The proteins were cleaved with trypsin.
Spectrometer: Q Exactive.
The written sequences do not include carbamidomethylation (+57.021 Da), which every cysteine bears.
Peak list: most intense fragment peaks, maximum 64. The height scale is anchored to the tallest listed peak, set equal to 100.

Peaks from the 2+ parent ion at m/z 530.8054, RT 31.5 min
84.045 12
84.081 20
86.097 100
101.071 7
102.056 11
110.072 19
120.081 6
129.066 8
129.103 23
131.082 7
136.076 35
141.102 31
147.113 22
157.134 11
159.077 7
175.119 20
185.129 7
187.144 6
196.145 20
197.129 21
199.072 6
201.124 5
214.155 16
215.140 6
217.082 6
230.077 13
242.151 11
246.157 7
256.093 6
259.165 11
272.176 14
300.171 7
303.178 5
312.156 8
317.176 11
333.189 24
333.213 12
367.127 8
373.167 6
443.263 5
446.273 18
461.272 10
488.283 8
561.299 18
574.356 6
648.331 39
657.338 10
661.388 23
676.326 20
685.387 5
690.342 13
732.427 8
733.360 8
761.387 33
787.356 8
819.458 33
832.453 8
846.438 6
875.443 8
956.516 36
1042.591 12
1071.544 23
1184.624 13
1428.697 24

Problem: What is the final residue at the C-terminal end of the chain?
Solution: Residue: lysine (K).

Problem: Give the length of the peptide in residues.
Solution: Number of residues: 10.

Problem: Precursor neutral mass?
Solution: 1059.596 Da. Working: subtract the proton mass 1.00728 from the m/z, then multiply by 2.

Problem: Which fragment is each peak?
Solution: 147.113 y(1), 333.213 y(3), 461.272 y(4), 574.356 y(5), 661.388 y(6), 732.427 y(7), 819.458 y(8), 242.151 b(2), 129.103 y(1)-H2O, 443.263 y(4)-H2O, 312.156 b(3)-NH3, 101.071 a(1), 214.155 a(2), 84.045 imm(Q-NH3), 84.081 imm(K-NH3), 86.097 imm(L/I)

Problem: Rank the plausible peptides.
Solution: QISASIQSVK (confidence 99%)

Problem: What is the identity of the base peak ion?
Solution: The annotation at m/z 86.097 is imm(L/I), which stands for the immonium ion of leucine or isoleucine.